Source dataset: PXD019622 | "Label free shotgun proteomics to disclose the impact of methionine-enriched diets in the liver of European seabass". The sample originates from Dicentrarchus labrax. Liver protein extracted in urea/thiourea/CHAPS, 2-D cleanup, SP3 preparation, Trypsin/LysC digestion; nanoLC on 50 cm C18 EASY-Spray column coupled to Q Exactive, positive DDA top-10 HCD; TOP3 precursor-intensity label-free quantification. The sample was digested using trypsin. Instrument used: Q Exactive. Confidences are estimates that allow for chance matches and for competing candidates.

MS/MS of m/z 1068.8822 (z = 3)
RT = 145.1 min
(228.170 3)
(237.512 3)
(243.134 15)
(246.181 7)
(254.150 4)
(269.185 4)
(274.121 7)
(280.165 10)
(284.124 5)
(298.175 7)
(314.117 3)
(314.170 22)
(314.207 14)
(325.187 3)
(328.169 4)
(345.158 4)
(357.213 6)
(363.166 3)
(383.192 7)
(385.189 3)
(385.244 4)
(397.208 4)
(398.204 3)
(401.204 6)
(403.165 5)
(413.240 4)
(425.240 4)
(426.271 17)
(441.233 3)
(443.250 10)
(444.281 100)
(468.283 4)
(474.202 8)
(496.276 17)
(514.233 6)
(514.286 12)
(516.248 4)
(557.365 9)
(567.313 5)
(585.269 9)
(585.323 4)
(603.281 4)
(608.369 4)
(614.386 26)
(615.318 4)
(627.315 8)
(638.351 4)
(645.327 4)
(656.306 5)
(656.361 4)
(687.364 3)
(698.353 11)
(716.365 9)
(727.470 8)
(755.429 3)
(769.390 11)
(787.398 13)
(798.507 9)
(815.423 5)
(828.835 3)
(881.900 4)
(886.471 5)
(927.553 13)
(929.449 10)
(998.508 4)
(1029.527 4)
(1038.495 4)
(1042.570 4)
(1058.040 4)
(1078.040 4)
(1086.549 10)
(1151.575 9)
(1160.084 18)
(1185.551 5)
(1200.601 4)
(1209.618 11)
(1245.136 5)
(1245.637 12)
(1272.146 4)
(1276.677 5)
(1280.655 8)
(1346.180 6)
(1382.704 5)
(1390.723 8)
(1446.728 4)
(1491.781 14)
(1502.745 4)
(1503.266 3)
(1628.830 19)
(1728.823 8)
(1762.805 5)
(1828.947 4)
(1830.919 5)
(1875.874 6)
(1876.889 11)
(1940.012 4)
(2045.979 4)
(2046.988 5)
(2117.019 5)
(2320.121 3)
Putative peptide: TVIEAMAAVFGGTQSLHTNSFDEALGLPTVK
ID confidence: 99%
Theoretical neutral mass: 3203.6173 Da; Mass error: +2.3 ppm; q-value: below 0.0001; Protein: Methylmalonyl-CoA mutase, mitochondrial (mmut, A0A8C4I3N6); Residues: 374-404; Observed mass: 3203.625 Da
Marked peaks:
228.17 → y2-H2O
243.13 → int. IE
246.18 → y2
274.12 → int. AMA
280.17 → int. PTV-H2O
298.18 → int. PTV
314.17 → int. IEA
314.21 → b3
345.16 → int. AMAA
363.17 → int. FGGT
403.17 → int. EAMA
413.24 → int. VIEA
425.24 → b4-H2O
426.27 → y4-H2O
443.25 → b4
444.28 → y4
496.28 → b5-H2O
514.29 → b5
557.37 → y5
614.39 → y6
627.32 → b6-H2O
645.33 → b6
698.35 → b7-H2O
716.37 → b7
727.47 → y7
769.39 → b8-H2O
787.40 → b8
798.51 → y8
886.47 → b9
927.55 → y9
1029.53 → y19++
1042.57 → y10
1058.04 → y20++
1078.04 → y21-NH3++
1086.55 → y21++
1151.58 → y22-NH3++
1160.08 → y22++
1209.62 → y23++
1245.14 → y24++
1245.64 → y24++ isotope
1272.15 → y25-NH3++
1276.68 → y12
1280.66 → y25++
1346.18 → y26++
1390.72 → y13
1491.78 → y14
1502.75 → y29++
1628.83 → y15
1828.95 → y17